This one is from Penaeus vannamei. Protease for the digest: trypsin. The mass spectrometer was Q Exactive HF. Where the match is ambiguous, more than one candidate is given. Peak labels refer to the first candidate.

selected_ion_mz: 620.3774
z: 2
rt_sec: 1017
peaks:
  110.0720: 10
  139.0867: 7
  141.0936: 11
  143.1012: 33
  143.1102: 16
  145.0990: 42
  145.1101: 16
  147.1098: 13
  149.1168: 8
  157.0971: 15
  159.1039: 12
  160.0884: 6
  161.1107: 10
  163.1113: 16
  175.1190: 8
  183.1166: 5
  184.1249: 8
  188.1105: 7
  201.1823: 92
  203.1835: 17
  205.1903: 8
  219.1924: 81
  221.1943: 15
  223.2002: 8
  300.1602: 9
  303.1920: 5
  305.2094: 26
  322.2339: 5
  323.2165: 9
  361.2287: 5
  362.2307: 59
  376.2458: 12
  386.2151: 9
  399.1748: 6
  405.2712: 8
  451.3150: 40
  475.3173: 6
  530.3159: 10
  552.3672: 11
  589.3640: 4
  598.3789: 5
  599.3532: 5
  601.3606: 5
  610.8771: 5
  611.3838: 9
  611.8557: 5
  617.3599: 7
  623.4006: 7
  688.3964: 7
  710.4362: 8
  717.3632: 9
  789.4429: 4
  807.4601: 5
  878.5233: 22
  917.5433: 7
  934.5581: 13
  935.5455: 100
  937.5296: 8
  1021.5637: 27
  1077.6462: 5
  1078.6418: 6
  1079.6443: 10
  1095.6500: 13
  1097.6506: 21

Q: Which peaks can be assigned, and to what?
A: y1 at 451.32; y2 at 552.37; y3 at 623.40; y4 at 710.44; y6 at 878.52; b1 at 362.23; b3 at 530.32; b4 at 617.36; b5 at 688.40; b6 at 789.44; b4-18 at 599.35; a4 at 589.36; precursor-18^2 at 611.38; precursor-17^2 at 611.86

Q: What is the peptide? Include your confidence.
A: [iTRAQ8plex]-GPASATK[iTRAQ8plex], probability 95%

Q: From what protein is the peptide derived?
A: Putative ribosome-binding protein 1-like isoform X11 (C7M84_012482, A0A423UA04), residues 76 to 82.